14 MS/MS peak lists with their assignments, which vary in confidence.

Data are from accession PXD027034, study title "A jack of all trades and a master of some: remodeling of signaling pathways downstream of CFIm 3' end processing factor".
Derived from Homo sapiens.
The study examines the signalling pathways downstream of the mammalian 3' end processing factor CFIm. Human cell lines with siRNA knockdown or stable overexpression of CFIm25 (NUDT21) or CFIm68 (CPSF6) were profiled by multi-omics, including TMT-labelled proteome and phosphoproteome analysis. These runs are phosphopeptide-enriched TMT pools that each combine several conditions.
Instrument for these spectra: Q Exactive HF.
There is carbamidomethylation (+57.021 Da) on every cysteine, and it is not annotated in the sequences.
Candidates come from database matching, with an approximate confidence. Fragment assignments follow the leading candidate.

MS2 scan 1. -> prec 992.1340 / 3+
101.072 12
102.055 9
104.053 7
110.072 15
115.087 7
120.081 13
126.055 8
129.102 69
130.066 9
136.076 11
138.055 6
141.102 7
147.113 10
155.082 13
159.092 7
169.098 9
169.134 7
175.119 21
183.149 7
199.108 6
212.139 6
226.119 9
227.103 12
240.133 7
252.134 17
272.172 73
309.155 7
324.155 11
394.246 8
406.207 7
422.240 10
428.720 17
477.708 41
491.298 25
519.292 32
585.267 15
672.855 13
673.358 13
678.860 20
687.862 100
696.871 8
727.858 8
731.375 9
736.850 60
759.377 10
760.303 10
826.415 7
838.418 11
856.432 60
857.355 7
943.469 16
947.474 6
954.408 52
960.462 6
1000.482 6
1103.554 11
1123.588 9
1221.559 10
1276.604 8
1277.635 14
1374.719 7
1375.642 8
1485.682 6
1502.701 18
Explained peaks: none
Candidates: no peptide assigned

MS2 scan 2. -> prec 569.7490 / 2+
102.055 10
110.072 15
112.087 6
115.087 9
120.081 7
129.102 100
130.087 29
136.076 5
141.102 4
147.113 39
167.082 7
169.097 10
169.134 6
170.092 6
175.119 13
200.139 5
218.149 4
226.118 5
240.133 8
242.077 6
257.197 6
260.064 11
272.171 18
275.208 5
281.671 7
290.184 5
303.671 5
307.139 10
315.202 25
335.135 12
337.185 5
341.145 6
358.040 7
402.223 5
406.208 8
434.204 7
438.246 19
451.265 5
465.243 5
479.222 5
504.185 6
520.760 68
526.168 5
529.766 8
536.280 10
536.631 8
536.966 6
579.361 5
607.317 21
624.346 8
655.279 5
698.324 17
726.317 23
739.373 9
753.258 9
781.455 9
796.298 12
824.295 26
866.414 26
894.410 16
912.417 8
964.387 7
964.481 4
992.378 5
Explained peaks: none
Candidates: no reliable match

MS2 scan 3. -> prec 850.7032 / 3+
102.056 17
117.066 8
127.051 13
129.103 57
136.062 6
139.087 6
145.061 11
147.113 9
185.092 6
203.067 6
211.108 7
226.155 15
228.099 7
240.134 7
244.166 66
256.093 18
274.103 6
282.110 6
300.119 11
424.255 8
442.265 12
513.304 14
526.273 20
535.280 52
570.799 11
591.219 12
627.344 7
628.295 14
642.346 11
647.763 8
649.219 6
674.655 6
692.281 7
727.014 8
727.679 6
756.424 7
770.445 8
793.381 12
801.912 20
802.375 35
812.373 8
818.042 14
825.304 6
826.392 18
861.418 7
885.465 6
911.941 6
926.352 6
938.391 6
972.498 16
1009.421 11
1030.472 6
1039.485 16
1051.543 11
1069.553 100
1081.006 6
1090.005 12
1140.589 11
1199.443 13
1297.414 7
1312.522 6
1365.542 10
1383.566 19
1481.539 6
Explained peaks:
mz,ion
147.113,y1
244.166,y2
442.265,y4
513.304,y5
642.346,y6
770.445,y7
885.465,y8
972.498,y9
1069.553,y10
535.280,y10^2+
1140.589,y11
570.799,y11^2+
627.344,y12^2+
861.418,y16^2+
911.941,y17^2+
145.061,b2
274.103,b3
1297.414,b12
649.219,b12^2+
1481.539,b14
129.103,y1-H2O
226.155,y2-H2O
424.255,y4-H2O
1051.543,y10-H2O
526.273,y10-H2O^2+
1039.485,y20-H3PO4^2+
1090.005,y21-H3PO4^2+
127.051,b2-H2O
256.093,b3-H2O
1199.443,b12-H3PO4
1312.522,b13-H3PO4
1383.566,b14-H3PO4
692.281,b14-H3PO4^2+
117.066,a2
818.042,precursor-H3PO4^3+
185.092,PS internal
203.067,SD internal
282.110,PSD-H2O internal
300.119,PSD internal
628.295,PSDKEA internal
102.056,immonium E
Candidates: {"GSETGS(+79.97)ETHESDLAPSDKEAPTPK": "80%", "GSETGSET(+79.97)HESDLAPSDKEAPTPK": "10%", "GSET(+79.97)GSETHESDLAPSDKEAPTPK": "5%"}
The doubt is over which residue is modified.

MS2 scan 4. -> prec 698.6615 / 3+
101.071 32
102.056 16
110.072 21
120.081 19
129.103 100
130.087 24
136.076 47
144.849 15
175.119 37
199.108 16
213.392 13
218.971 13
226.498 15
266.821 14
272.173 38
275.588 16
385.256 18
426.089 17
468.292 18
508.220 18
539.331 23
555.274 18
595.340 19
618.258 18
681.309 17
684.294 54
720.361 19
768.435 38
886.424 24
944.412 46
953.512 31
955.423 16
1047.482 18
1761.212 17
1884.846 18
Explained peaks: none
Candidates: unidentified

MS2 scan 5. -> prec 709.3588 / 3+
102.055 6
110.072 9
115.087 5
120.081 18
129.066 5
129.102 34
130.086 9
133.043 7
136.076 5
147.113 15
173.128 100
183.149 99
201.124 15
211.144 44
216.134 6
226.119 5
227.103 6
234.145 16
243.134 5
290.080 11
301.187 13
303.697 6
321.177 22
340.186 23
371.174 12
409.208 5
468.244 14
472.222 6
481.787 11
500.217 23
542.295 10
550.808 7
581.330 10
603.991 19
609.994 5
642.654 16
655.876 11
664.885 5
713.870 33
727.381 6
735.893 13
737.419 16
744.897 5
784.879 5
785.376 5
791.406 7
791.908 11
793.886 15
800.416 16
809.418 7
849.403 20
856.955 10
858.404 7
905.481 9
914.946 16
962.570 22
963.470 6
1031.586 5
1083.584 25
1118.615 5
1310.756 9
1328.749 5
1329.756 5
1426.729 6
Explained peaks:
mz,ion
147.113,y1
234.145,y2
321.177,y3
468.244,y4
581.330,y5
737.419,y7
962.570,y9
481.787,y9^2+
1426.729,y13
713.870,y13^2+
793.886,y14^2+
858.404,y15^2+
914.946,y16^2+
963.470,y17^2+
642.654,y17^3+
201.124,b2
129.102,y1-H2O
130.086,y1-NH3
216.134,y2-H2O
1031.586,y10-H3PO4
1118.615,y11-H3PO4
1328.749,y13-H3PO4
664.885,y13-H3PO4^2+
744.897,y14-H3PO4^2+
784.879,y14-H2O^2+
785.376,y14-NH3^2+
809.418,y15-H3PO4^2+
849.403,y15-H2O^2+
173.128,a2
183.149,IP-CO internal
211.144,IP internal
243.134,LE internal
290.080,EC internal
340.186,PLE internal
371.174,CPL internal
500.217,PLEC internal
102.055,immonium E
120.081,immonium F
133.043,immonium C(cam)
1329.756,y13-H3PO4 13C
Candidates: {"SIPLECPLSS(+79.97)PKGVLFSSK": "90%", "SIPLECPLS(+79.97)SPKGVLFSSK": "5%"}
The doubt is over which residue is modified.

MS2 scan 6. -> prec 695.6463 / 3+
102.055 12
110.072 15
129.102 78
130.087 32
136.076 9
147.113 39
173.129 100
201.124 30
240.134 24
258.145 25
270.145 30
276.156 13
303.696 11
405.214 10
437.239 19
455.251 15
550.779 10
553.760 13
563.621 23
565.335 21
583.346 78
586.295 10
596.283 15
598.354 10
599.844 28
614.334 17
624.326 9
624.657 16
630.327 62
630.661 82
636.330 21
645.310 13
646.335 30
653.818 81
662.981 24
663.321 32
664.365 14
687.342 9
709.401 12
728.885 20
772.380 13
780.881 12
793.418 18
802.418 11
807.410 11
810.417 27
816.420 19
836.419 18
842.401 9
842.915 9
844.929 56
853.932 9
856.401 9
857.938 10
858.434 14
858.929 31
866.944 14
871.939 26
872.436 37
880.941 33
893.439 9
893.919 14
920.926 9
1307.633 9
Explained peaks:
mz,ion
147.113,y1
276.156,y2
583.346,y5
201.124,b2
129.102,y1-H2O
130.087,y1-NH3
258.145,y2-H2O
565.335,y5-H2O
599.844,y10-H3PO4^2+
664.365,y11-H3PO4^2+
728.885,y12-H3PO4^2+
810.417,y13-H3PO4^2+
893.919,y14-H3PO4^2+
270.145,b3-H3PO4
550.779,b9-H3PO4^2+
856.401,b14-H3PO4^2+
920.926,b15-H3PO4^2+
173.129,a2
662.981,precursor-H3PO4^3+
437.239,PPIE internal
102.055,immonium E
110.072,immonium H
136.076,immonium Y
663.321,precursor-H3PO4^3+ 13C
Candidates: {"SLS(+79.97)YEEPRRHS(+79.97)PPIEK": "90%", "S(+79.97)LSYEEPRRHS(+79.97)PPIEK": "5%"}
The doubt is over which residue is modified.

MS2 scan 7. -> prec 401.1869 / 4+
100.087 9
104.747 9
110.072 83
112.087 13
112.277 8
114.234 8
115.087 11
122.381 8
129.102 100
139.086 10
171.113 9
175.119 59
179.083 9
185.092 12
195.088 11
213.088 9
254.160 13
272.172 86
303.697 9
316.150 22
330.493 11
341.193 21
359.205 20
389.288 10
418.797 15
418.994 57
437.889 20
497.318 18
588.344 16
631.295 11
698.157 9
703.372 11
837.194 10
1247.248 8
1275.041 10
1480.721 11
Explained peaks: none
Candidates: none found

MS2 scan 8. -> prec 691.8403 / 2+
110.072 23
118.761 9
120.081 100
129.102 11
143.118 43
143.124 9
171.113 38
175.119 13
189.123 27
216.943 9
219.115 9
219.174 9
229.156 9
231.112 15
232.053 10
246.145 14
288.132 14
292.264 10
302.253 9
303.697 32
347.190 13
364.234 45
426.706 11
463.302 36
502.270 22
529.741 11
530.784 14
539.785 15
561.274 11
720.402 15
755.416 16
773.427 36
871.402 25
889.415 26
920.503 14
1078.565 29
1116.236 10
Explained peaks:
mz,ion
189.123,y2
246.145,y3
347.190,y4
364.234,b3
463.302,b4
889.415,b8
171.113,y2-H2O
720.402,b7-H3PO4
871.402,b8-H2O
219.115,AF internal
110.072,immonium H
120.081,immonium F
Candidates: {"LIHVTS(+79.97)SAFTGLG": "55%", "LIHVT(+79.97)SSAFTGLG": "35%", "LIHVTSS(+79.97)AFTGLG": "10%"}
The doubt is over which residue is modified.

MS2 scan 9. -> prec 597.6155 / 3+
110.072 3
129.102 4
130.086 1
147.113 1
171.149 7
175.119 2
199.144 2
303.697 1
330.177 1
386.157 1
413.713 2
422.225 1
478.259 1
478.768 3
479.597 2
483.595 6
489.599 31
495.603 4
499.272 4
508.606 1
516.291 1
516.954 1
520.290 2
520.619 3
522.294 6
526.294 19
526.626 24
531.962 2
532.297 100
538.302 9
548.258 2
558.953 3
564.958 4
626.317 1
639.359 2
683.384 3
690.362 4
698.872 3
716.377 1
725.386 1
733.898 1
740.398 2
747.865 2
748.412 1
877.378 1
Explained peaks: none
Candidates: unknown

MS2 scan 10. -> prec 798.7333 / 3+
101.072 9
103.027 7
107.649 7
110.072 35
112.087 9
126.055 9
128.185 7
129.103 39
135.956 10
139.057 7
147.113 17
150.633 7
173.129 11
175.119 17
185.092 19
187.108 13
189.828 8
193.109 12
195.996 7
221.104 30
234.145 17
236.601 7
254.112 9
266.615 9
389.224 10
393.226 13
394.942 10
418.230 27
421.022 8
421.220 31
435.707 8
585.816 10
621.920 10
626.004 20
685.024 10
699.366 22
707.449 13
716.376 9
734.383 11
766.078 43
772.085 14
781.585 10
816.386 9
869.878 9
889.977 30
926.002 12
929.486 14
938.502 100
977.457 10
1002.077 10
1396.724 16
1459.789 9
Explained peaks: none
Candidates: unknown

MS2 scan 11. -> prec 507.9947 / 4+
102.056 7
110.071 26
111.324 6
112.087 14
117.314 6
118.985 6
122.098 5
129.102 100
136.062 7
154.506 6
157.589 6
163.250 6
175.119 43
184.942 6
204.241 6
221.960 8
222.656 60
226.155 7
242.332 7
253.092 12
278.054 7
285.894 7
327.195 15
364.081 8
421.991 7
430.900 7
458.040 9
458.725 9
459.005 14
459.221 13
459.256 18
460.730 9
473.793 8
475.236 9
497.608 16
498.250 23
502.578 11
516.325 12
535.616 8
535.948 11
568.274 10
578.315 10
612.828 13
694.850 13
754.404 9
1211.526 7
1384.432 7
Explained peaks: none
Candidates: unidentified

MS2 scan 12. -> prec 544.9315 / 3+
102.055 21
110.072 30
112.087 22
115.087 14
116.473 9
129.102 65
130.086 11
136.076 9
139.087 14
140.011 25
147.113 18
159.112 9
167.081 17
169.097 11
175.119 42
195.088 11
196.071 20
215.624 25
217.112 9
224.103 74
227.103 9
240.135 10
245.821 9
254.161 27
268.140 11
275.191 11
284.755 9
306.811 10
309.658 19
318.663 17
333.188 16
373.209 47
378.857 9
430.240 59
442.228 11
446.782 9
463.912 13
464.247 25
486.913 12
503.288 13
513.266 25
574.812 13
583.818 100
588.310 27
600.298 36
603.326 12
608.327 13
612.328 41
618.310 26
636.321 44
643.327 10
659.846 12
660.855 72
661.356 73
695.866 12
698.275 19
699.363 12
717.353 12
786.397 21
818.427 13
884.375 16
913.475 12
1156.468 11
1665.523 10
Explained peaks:
mz,ion
147.113,y1
373.209,y3
698.275,y6
884.375,y8
254.161,b2
268.140,b5^2+
636.321,b6
318.663,b6^2+
129.102,y1-H2O
130.086,y1-NH3
442.228,y4-H3PO4
513.266,y5-H3PO4
600.298,y6-H3PO4
699.363,y7-H3PO4
786.397,y8-H3PO4
618.310,b6-H2O
309.658,b6-H2O^2+
818.427,b8-H2O
608.327,a6
102.055,immonium E
110.072,immonium H
112.087,immonium R-NH3
Candidates: {"RPHGSTLSVSAS(+79.97)PEK": "95%"}

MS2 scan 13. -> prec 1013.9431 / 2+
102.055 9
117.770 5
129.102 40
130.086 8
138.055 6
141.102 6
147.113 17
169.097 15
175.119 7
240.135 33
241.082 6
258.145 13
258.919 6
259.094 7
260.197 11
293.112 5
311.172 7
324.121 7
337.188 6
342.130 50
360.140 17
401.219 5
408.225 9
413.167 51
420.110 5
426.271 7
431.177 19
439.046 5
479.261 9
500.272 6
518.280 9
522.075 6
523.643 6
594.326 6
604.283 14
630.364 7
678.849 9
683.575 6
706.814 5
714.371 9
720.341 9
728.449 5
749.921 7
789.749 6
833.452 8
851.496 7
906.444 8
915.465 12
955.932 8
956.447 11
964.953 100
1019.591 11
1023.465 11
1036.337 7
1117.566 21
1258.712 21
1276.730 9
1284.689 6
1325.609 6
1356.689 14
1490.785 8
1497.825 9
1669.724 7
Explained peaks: none
Candidates: not identified

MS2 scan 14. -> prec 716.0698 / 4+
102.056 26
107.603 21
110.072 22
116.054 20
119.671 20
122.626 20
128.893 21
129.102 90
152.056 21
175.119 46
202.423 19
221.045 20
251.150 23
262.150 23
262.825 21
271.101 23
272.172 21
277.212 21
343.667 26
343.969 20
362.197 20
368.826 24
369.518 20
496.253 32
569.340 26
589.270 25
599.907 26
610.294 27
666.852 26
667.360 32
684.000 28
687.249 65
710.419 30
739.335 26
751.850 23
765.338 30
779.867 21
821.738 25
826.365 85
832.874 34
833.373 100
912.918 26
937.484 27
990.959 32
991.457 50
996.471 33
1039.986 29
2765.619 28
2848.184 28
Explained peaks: none
Candidates: unassigned